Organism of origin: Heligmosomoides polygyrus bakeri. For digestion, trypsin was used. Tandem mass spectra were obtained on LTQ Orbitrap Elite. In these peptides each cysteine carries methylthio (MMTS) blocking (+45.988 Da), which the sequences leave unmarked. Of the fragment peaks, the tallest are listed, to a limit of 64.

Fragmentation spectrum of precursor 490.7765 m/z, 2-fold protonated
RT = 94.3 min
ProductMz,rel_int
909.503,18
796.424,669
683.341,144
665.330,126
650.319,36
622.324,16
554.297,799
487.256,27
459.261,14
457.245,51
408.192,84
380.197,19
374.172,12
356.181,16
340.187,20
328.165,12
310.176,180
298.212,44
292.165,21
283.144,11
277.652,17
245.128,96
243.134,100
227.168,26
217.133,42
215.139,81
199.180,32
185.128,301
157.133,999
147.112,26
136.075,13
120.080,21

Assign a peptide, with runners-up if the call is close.
AILEPFYK
Posterior probability: 0.99
Also possible: none found

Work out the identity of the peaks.
120.080 = imm. F, 136.075 = imm. Y, 147.112 = y1, 157.133 = a2, 185.128 = b2, 215.139 = internal LE-CO, 217.133 = internal PF-CO, 243.134 = internal LE, 245.128 = internal PF, 277.652 = y4++, 292.165 = y2-H2O, 298.212 = b3, 310.176 = y2, 340.187 = internal LEP, 374.172 = internal EPF, 408.192 = internal PFY, 457.245 = y3, 487.256 = internal LEPF, 554.297 = y4, 665.330 = y5-H2O, 683.341 = y5, 796.424 = y6, 909.503 = y7

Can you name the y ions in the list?
y1, y2, y3, y4, y5, y6 and y7.

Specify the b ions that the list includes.
b2 and b3.